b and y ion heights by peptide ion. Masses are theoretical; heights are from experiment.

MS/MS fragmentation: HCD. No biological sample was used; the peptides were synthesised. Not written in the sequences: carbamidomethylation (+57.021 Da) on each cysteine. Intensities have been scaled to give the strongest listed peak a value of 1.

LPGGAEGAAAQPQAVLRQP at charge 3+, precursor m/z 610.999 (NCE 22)
• (454.769,1.000) <y8++>
• (923.458,0.356) <b11>
• (908.531,0.275) <y8>
• (724.362,0.177) <b9>
• (683.420,0.158) <y6>
• (513.314,0.124) <y4>
• (795.400,0.108) <b10>
• (612.383,0.099) <y5>
• (794.434,0.082) <b17++>
• (858.463,0.078) <b18++>
• (400.230,0.069) <y3>
• (116.071,0.062) <y1>
• (653.325,0.044) <b8>
• (859.453,0.023) <y18++>
• (396.224,0.023) <b5>
• (811.478,0.019) <y7>
• (518.799,0.016) <y9++>
• (244.129,0.015) <y2>
• (525.267,0.010) <b6>
• (406.243,0.008) <y7++>
• (306.695,0.005) <y5++>
• (342.214,0.005) <y6++>

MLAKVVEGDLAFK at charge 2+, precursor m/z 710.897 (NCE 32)
• (878.462,1.000) <y8>
• (977.530,0.899) <y9>
• (245.132,0.522) <b2>
• (543.332,0.465) <b5>
• (294.181,0.463) <y2>
• (779.393,0.382) <y7>
• (650.351,0.316) <y6>
• (478.302,0.305) <y4>
• (147.113,0.301) <y1>
• (1176.662,0.301) <y11>
• (316.169,0.277) <b3>
• (1105.625,0.267) <y10>
• (553.316,0.254) <y10++>
• (588.835,0.249) <y11++>
• (365.218,0.235) <y3>
• (943.492,0.217) <b9>
• (444.264,0.157) <b4>
• (642.401,0.118) <b6>
• (1127.613,0.095) <b11>
• (645.377,0.072) <y12++>
• (1056.576,0.062) <b10>
• (593.329,0.051) <y5>
• (771.443,0.047) <b7>
• (472.250,0.045) <b9++>
• (1289.746,0.030) <y12>
• (528.792,0.027) <b10++>

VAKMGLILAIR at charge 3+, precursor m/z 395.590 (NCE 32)
• (472.324,1.000) <y4>
• (359.240,0.792) <y3>
• (175.119,0.334) <y1>
• (600.354,0.270) <b6>
• (886.554,0.197) <y8>
• (288.203,0.186) <y2>
• (430.248,0.162) <b4>
• (585.408,0.158) <y5>
• (755.514,0.155) <y7>
• (713.438,0.077) <b7>
• (171.113,0.048) <b2>
• (487.270,0.044) <b5>
• (507.828,0.028) <y9++>
• (299.208,0.026) <b3>
• (236.666,0.024) <y4++>
• (698.492,0.022) <y6>
• (300.681,0.006) <b6++>
• (180.124,0.005) <y3++>

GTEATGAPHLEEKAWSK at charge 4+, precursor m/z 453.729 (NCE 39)
• (612.822,1.000) <y10++>
• (159.076,0.985) <b2>
• (564.296,0.931) <y9++>
• (147.113,0.910) <y1>
• (234.145,0.897) <y2>
• (420.224,0.604) <y3>
• (491.261,0.571) <y4>
• (990.525,0.570) <y8>
• (207.124,0.452) <y5+++>
• (877.441,0.446) <y7>
• (676.852,0.289) <y12++>
• (619.356,0.266) <y5>
• (748.399,0.187) <y6>
• (408.884,0.177) <y10+++>
• (648.341,0.160) <y11++>
• (310.182,0.130) <y5++>
• (1127.584,0.117) <y9>
• (495.766,0.084) <y8++>

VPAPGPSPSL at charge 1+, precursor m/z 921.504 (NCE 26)
• (654.346,1.000) <y7>
• (725.383,0.169) <y8>
• (606.325,0.097) <b7>
• (822.436,0.097) <y9>
• (500.271,0.048) <y5>
• (790.409,0.034) <b9>
• (316.187,0.029) <y3>
• (422.240,0.022) <b5>
• (557.293,0.018) <y6>
• (365.218,0.012) <b4>
• (197.128,0.007) <b2>
• (703.377,0.005) <b8>
• (519.293,0.005) <b6>
• (268.166,0.004) <b3>
• (403.219,0.003) <y4>

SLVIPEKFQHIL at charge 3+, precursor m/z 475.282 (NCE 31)
• (506.285,1.000) <y8++>
• (201.123,0.633) <b2>
• (1011.562,0.518) <y8>
• (300.192,0.185) <b3>
• (785.467,0.162) <y6>
• (132.102,0.143) <y1>
• (382.245,0.136) <y3>
• (245.186,0.107) <y2>
• (914.509,0.105) <y7>
• (657.372,0.092) <y5>
• (562.827,0.091) <y9++>

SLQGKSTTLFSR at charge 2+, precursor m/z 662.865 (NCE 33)
• (811.431,1.000) <y7>
• (996.547,0.957) <y9>
• (1124.606,0.310) <y10>
• (724.399,0.283) <y6>
• (201.123,0.225) <b2>
• (939.526,0.219) <y8>
• (562.807,0.205) <y10++>
• (623.351,0.151) <y5>
• (409.219,0.122) <y3>
• (522.303,0.099) <y4>
• (175.119,0.098) <y1>
• (262.151,0.081) <y2>
• (498.777,0.078) <y9++>
• (329.182,0.077) <b3>
• (619.349,0.074) <y11++>
• (470.267,0.064) <y8++>
• (386.203,0.044) <b4>
• (601.330,0.041) <b6>
• (916.510,0.013) <b9>
• (532.293,0.008) <b10++>
• (1063.578,0.007) <b10>

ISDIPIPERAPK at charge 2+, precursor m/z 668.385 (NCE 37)
• (907.536,1.000) <y8>
• (697.399,0.533) <y6>
• (316.150,0.526) <b3>
• (201.123,0.176) <b2>
• (349.203,0.065) <y6++>
• (810.483,0.063) <y7>
• (471.304,0.057) <y4>
• (454.272,0.049) <y8++>
• (1020.620,0.042) <y9>
• (244.166,0.035) <y2>
• (1135.647,0.028) <y10>
• (1222.679,0.026) <y11>
• (526.287,0.024) <b5>
• (429.234,0.014) <b4>
• (510.814,0.013) <y9++>
• (600.346,0.013) <y5>
• (315.203,0.011) <y3>
• (405.745,0.008) <y7++>
• (147.113,0.008) <y1>
• (1092.605,0.005) <b10>
• (611.843,0.003) <y11++>

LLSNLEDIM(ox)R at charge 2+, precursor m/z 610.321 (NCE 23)
• (993.467,1.000) <y8>
• (227.175,0.694) <b2>
• (679.308,0.590) <y5>
• (497.237,0.326) <y8++>
• (550.265,0.234) <y4>
• (792.392,0.181) <y6>
• (553.779,0.175) <y9++>
• (906.435,0.171) <y7>
• (541.334,0.154) <b5>
• (314.207,0.143) <b3>
• (428.250,0.132) <b4>
• (435.238,0.078) <y3>
• (322.154,0.076) <y2>
• (175.119,0.055) <y1>
• (1106.551,0.039) <y9>
• (670.377,0.038) <b6>
• (785.404,0.027) <b7>
• (453.721,0.022) <y7++>
• (396.700,0.018) <y6++>
• (1045.523,0.010) <b9>
• (898.488,0.009) <b8>

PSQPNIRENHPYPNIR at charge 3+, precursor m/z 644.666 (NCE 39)
• (810.424,1.000) <y13++>
• (175.119,0.743) <y1>
• (759.415,0.686) <y6>
• (499.299,0.605) <y4>
• (917.969,0.358) <y15++>
• (185.092,0.299) <b2>
• (874.453,0.171) <y14++>
• (662.362,0.162) <y5>
• (313.151,0.144) <b3>
• (1010.517,0.132) <y8>
• (1139.559,0.130) <y9>
• (761.897,0.112) <y12++>

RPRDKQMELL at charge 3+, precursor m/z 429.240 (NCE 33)
• (521.267,1.000) <b8++>
• (132.102,0.541) <y1>
• (577.809,0.245) <b9++>
• (391.225,0.123) <b6++>
• (456.745,0.109) <b7++>
• (525.289,0.096) <b4>
• (263.148,0.081) <b4++>
• (245.186,0.066) <y2>
• (327.196,0.029) <b5++>
• (254.161,0.027) <b2>